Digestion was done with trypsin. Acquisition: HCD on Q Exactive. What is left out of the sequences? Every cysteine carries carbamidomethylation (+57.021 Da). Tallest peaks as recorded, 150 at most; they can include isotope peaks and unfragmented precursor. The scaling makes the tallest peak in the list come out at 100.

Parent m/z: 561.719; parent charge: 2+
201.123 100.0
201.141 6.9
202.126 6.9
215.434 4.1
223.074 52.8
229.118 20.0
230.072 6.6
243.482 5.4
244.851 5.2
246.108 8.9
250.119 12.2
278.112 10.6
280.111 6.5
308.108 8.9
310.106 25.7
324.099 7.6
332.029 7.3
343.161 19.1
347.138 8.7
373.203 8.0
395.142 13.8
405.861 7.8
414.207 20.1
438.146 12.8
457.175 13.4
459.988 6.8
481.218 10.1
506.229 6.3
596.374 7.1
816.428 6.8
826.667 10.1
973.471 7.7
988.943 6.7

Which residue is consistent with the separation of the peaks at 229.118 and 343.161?
A difference of 114.043 is observed; it matches asparagine (N), residue mass 114.043.

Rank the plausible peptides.
* DLNYCFSGM[Oxidation]	99%

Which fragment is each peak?
201.12 [a2], 202.13 [a2 M+1], 223.07 [y2], 229.12 [b2], 246.11 [y3-CH4SO], 250.12 [int. NY-CO], 278.11 [int. NY], 280.11 [int. CF-CO], 308.11 [int. CF], 310.11 [y3], 324.10 [int. YC], 343.16 [b3], 438.15 [int. NYC], 457.18 [y4], 506.23 [b4]

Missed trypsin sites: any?
No.

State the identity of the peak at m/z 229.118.
That's b2 at m/z 229.118, in other words the first 2 residues (DL), charge 1+.